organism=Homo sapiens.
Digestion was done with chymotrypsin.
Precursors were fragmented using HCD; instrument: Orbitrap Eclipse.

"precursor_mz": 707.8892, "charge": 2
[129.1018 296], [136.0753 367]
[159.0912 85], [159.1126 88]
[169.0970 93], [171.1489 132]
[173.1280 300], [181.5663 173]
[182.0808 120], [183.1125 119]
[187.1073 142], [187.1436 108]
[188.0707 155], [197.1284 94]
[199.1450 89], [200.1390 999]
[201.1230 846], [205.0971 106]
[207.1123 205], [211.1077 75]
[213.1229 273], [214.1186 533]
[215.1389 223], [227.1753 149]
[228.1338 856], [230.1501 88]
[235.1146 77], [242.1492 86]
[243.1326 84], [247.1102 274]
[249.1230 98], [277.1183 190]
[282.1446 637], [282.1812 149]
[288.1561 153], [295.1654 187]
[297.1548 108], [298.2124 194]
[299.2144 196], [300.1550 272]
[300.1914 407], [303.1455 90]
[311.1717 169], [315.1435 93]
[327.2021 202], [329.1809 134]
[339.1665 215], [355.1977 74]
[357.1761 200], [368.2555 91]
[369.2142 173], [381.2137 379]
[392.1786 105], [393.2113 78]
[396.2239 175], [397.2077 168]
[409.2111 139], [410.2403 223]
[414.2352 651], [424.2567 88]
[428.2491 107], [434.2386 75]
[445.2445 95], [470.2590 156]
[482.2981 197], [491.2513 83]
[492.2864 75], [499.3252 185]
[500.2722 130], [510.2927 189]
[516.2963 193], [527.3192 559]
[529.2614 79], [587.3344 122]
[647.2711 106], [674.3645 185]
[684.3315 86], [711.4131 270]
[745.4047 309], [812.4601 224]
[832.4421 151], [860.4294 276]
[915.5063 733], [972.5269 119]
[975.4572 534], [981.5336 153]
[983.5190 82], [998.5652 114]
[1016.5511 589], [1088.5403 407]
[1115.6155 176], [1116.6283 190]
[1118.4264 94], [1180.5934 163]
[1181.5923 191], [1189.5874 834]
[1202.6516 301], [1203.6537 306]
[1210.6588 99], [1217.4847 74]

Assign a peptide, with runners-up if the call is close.
1) [+42.0106]-AVSVTPIRDTKW	very high, 99%

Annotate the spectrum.
y1 (205.0971), y3 (434.2386), y7 (915.5063), y8 (1016.5511), y9 (1115.6155), y10 (1202.6516), b2 (213.1229), b3 (300.1550), b5 (500.2722), b9 (981.5336), b3-H2O (282.1446), b4-H2O (381.2137), immonium W (159.0912), y9 13C (1116.6283), y10 13C (1203.6537)

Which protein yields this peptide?
Muscleblind-like protein 1 (MBNL1, Q9NR56), residues 2 to 13.